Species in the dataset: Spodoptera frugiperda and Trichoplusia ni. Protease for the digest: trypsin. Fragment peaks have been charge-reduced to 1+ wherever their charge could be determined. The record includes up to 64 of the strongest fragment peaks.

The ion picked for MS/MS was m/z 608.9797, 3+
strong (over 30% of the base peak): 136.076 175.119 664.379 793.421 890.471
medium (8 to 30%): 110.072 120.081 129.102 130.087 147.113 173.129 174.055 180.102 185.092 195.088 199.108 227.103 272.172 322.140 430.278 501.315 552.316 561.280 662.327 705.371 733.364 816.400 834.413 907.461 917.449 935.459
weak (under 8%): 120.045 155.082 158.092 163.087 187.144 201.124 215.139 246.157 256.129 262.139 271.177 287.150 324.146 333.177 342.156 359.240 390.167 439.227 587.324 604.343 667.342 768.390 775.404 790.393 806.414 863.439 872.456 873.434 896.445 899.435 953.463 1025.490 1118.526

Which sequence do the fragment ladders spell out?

The 3+ precursor at m/z 608.9797 corresponds to a neutral mass of 1823.917 Da.

Here is the y series, read from the C-terminus and starting from water plus a proton (19.018):
y1 175.119: +156.101 = R
y2 246.157: +71.038 = A
y3 359.240: +113.083 = L/I
y4 430.278: +71.038 = A
y5 501.315: +71.037 = A
y6 664.379: +163.064 = Y
y7 793.421: +129.042 = E
y8 890.471: +97.050 = P
From the last y ion to the whole peptide (MH+): 934.45 = a gap, not read here

b ladder (N-terminus first), start = proton (1.007):
b(n) 561.280: +560.273 = a gap, not read here
b(n) 662.327: +101.047 = T
b(n) 733.364: +71.037 = A
b(n) 834.413: +101.049 = T
b(n) 935.459: +101.046 = T

These singly charged ions give only part of the sequence: <560.273>TATTPEYAALAR. Any L could be I.

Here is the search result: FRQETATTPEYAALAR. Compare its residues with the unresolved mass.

560.273: FRQE, 560.271 by calculation
The peptide's calculated mass is 1823.917 Da.

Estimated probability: 0.99
Peak assignments: 175.119 (y1) | 246.157 (y2) | 359.240 (y3) | 430.278 (y4) | 501.315 (y5) | 664.379 (y6) | 793.421 (y7) | 890.471 (y8) | 561.280 (b4) | 662.327 (b5) | 733.364 (b6) | 834.413 (b7) | 935.459 (b8) | 790.393 (b14++) | 158.092 (y1-NH3) | 775.404 (y7-H2O) | 872.456 (y8-H2O) | 287.150 (b2-NH3) | 816.400 (b7-H2O) | 917.449 (b8-H2O) | 705.371 (a6) | 806.414 (a7) | 907.461 (a8) | 199.108 (internal-TP) | 227.103 (internal-PE) | 390.167 (internal-PEY) | 120.081 (immonium F) | 136.076 (immonium Y)